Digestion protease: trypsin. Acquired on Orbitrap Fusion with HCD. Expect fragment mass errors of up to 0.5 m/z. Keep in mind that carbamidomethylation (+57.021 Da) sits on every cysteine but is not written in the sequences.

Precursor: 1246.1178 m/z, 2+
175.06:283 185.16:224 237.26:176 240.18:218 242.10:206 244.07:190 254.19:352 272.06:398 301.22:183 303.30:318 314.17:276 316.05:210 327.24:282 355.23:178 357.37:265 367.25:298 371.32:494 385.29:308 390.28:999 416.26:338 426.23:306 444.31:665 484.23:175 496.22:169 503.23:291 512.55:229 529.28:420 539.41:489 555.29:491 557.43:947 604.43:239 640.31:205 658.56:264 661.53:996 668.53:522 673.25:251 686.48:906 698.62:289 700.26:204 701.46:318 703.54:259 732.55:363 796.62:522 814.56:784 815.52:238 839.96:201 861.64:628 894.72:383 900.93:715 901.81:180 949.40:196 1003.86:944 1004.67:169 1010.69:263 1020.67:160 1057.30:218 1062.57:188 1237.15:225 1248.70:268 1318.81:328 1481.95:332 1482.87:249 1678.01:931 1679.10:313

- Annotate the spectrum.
  b(3)-18 at 242.10 | y(2) at 303.30 | b(4)-18 at 355.23 | y(3) at 390.28 | b(5) at 444.31 | b(6)-18 at 539.41 | b(6) at 557.43 | y(5) at 604.43 | a(7) at 658.56 | y(6) at 661.53 | b(7)-18 at 668.53 | b(7) at 686.48 | y(7) at 732.55 | b(8)-18 at 796.62 | b(8) at 814.56 | b(8) iso1 at 815.52 | y(8) at 861.64 | b(10) at 1010.69 | parent-18(2+) at 1237.15 | y(13) at 1318.81 | y(14) at 1481.95 | y(14) iso1 at 1482.87 | y(16) at 1678.01 | y(16) iso1 at 1679.10

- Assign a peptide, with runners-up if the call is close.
  1) GDSLALEQPVYAGETVEAGTLSQR, very strong, 99%

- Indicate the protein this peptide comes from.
  serine-type D-Ala-D-Ala carboxypeptidase (TK0001_2859, A0A2N9AQ18), residues 356 to 379 (other genes whose proteins hold it: 2).

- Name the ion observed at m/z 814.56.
  m/z 814.56 is assigned as b(8), that is, the first 8 residues (GDSLALEQ), charge 1+.

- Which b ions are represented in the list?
  b5, b6, b7, b8 and b10.

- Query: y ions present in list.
  y2, y3, y5, y6, y7, y8, y13, y14 and y16.